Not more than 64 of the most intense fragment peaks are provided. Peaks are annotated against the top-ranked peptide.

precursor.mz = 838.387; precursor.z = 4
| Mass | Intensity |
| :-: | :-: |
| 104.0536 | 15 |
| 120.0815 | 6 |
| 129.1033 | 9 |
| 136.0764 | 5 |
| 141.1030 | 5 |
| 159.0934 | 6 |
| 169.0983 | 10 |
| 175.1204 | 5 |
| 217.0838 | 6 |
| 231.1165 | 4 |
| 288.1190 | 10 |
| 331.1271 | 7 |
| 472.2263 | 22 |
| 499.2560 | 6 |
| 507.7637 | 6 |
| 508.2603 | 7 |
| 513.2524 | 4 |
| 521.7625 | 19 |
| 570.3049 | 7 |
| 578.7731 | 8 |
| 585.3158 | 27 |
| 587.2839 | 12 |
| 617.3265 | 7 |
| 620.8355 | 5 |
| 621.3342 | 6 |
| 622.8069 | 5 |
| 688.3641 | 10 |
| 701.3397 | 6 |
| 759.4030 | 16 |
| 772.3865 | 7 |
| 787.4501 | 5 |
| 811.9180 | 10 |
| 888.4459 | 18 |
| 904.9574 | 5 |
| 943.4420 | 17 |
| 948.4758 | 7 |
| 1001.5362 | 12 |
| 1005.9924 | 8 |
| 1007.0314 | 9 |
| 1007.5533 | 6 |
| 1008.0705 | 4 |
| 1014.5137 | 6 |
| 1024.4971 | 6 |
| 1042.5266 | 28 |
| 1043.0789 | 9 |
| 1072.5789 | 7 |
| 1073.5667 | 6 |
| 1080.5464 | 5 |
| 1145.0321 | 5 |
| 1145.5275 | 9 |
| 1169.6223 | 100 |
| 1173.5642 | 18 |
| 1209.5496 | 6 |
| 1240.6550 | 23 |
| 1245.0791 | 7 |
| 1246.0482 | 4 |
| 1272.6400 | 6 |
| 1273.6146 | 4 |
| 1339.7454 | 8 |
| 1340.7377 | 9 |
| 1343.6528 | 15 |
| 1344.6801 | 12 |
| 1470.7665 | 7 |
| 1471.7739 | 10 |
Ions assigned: y1 at 175.1204, y14 2+ at 811.9180, y15 2+ at 904.9574, y16 2+ at 948.4758, y17 2+ at 1005.9924, y19 2+ at 1145.0321, y20 2+ at 1209.5496, y21 2+ at 1245.0791, b2 at 217.0838, b3 at 288.1190, Imm-F at 120.0815, Imm-Y at 136.0764, Imm-W at 159.0934, y19 2+ isotope at 1145.5275
Top hit: SEALFDQAAEDYDSWYETEVGKAADRVER
Match probability: 90%
Mods: none
Molecular formula: C145H212N38O54
Calculated mass: 3349.5011 Da
Matched intensity: 14%
Protein: Methyltransferase domain protein (DEACI_1612, A0A8S0W7N2)
Observed mass: 3349.519 Da
Order taken from the database: S1-E2, L4-A8, D11-Y12, Y16-E28
Likely interfering peptide: GRDAAVMANGVMVAPALEAAEELAR (3+, m/z 838.10): b6 at 570.3049, y5 at 617.3265, y6 at 688.3641, y7 at 759.4030, b8 at 772.3865, y8 at 888.4459, y9 at 1001.5362, y10 at 1072.5789, y11 at 1169.6223, b12 at 1173.5642, y12 at 1240.6550, y14 at 1470.7665

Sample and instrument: Sample organism: Acididesulfobacillus acetoxydans. Digestion of the proteins employed trypsin. Precursors were fragmented using HCD; instrument: Orbitrap Exploris 480.